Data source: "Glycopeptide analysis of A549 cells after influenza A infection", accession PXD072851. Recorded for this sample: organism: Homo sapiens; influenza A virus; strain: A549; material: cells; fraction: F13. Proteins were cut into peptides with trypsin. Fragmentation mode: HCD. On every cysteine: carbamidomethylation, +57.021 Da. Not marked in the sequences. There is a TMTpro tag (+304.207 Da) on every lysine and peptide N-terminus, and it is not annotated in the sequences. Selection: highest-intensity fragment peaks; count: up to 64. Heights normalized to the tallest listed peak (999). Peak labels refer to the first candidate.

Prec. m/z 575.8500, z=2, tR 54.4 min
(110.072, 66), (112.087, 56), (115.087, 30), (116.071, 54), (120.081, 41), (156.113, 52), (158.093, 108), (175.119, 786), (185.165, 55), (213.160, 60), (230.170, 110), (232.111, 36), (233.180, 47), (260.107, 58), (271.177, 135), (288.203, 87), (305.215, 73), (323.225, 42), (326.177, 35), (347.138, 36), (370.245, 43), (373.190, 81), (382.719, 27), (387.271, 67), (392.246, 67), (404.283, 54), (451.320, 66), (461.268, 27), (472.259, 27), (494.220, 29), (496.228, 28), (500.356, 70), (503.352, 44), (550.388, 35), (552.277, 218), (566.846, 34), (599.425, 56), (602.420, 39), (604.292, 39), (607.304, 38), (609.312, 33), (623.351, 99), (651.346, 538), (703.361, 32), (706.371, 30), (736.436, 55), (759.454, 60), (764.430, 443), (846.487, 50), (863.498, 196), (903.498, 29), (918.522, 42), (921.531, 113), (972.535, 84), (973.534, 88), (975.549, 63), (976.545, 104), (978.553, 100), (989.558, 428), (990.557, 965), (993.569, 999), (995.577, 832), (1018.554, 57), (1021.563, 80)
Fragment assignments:
175.119	y1+
288.203	y2+
387.271	y3+
500.356	y4+
599.425	y5+
759.454	y6+
392.246	b1+
552.277	b2+
651.346	b3+
764.430	b4+
863.498	b5+
158.093	y1-NH3+
271.177	y2-NH3+
370.245	y3-NH3+
623.351	a3+
736.436	a4+
566.846	prec-H2O++
373.190	CVI internal
472.259	CVIV internal
112.087	imm(R-NH3)
305.215	whole tag
ID: SCVIVIR (50%); SCVIVLR (45%)
Measured neutral mass: 1149.685 Da